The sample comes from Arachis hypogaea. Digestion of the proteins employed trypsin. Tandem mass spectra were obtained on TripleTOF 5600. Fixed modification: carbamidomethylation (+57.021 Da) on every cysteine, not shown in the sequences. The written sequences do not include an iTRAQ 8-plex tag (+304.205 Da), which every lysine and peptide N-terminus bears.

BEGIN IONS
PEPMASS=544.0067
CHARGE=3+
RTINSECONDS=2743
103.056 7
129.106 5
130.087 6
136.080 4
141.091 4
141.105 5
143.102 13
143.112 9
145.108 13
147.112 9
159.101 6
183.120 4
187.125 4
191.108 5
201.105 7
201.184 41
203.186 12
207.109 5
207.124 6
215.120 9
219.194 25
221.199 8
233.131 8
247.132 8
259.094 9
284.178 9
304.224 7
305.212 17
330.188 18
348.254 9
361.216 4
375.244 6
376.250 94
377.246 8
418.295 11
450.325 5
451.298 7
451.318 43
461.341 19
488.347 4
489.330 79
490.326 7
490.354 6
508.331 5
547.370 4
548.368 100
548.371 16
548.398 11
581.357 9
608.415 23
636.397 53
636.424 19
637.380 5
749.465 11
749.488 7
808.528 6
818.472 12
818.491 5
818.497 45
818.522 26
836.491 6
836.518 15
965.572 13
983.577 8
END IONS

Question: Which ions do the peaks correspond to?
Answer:
451.318  y1
548.371  y2
376.250  b1
489.330  b2
636.397  b3
749.488  b4
836.518  b5
965.572  b6-H2O
348.254  a1
461.341  a2
808.528  a5
305.212  tag ion

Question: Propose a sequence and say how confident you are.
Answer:
* ALFLSFVPK [very high]

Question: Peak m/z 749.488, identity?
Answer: m/z 749.488 is b4: the first 4 residues (ALFL), charge 1+.

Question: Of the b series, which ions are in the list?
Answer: b1, b2, b3, b4 and b5.

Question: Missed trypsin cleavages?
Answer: It has none.

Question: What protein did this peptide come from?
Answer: MI domain-containing protein (Ahy_A01g002504, A0A445EQU9), residues 384 to 392.